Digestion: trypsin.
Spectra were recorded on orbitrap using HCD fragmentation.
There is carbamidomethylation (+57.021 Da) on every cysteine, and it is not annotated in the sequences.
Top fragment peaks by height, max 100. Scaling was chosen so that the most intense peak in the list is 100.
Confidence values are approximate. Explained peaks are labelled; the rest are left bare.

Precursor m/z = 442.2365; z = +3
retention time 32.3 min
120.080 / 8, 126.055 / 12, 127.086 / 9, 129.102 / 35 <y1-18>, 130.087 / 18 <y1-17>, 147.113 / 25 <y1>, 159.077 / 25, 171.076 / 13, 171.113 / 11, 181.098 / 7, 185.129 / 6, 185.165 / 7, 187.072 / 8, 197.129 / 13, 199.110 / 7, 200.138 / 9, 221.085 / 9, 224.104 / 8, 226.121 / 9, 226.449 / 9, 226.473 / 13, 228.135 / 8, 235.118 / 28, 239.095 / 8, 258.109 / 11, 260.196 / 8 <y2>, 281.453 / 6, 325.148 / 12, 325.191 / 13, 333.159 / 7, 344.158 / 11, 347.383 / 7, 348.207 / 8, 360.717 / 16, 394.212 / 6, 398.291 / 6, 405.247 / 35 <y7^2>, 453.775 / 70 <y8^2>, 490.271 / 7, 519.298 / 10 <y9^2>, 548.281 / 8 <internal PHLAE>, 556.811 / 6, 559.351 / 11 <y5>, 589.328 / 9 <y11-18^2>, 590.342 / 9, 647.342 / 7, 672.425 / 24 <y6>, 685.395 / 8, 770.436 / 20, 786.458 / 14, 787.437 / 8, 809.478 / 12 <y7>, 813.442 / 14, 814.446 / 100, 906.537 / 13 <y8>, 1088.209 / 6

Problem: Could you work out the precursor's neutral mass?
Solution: The expression (m/z − 1.00728) × 3 evaluates to 1323.688 Da.

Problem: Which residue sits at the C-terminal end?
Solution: Lysine, written K.

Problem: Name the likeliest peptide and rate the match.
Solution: ESAMPHLAEVIK (prob. 0.99)

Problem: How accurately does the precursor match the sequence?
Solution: Compared with the calculated m/z (442.2358), the error amounts to +1.5 ppm.

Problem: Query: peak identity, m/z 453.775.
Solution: Assignment for m/z 453.775: y8^2, i.e. the last 8 residues (PHLAEVIK), charge 2+.

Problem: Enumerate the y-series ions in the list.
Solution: y1, y2, y5, y6, y7, y8 and y9.